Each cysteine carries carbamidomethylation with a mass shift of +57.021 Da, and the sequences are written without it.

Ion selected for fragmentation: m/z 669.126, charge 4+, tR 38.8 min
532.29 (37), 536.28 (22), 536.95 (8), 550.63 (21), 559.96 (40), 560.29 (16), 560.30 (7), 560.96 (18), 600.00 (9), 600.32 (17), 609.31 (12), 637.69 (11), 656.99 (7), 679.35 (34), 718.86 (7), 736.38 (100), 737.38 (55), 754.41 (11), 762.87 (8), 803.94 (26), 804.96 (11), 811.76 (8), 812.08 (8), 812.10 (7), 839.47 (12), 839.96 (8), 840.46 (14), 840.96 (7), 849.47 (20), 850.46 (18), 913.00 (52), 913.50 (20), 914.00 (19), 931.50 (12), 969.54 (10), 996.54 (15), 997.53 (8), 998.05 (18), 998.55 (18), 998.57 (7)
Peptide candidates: {"LKEAEIKHARLAM(ox)VAFLGFATAAAK": "good"}
Elemental formula: C122H201N33O32S
Theoretical neutral mass: 2672.4836 Da
Explained intensity: 60%
Bonds covered: 8 of 24
Observed mass: 2672.475 Da
Residues whose order the peaks leave open: L1-K2, E3-M13, A20-K25
Fragment matches:
532.29 37 y6
536.28 22 n/a
536.95 8 n/a
550.63 21 n/a
559.96 40 b15+++
560.29 16 n/a
560.30 7 n/a
560.96 18 n/a
600.00 9 n/a
600.32 17 n/a
609.31 12 n/a
637.69 11 n/a
656.99 7 n/a
679.35 34 y7
718.86 7 n/a
736.38 100 y8
737.38 55 y8 13C
754.41 11 b13++
762.87 8 n/a
803.94 26 b14++
804.96 11 n/a
811.76 8 y23+++
812.08 8 n/a
812.10 7 n/a
839.47 12 b15++
839.96 8 n/a
840.46 14 n/a
840.96 7 n/a
849.47 20 y9
850.46 18 n/a
913.00 52 b16++
913.50 20 n/a
914.00 19 n/a
931.50 12 y18++ or b8-H2O
969.54 10 b17++
996.54 15 y10
997.53 8 y10 13C
998.05 18 b18++
998.55 18 n/a
998.57 7 n/a

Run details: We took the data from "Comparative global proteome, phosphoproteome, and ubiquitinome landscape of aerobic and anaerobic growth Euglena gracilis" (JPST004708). In terms of species, the sample is from Euglena gracilis. Sample details: strain: NIES-48; material: cells; treatment: aerobic; medium: nitrogen-free modified Cramer-Myers medium pH 3.5; extract: K-epsilon-GG ubiquitin remnant peptide enrichment; method: timsTOF HT, 60 min gradient, DDA. Proteins were subjected to digestion with trypsin. Fragment tolerance: 0.5 m/z.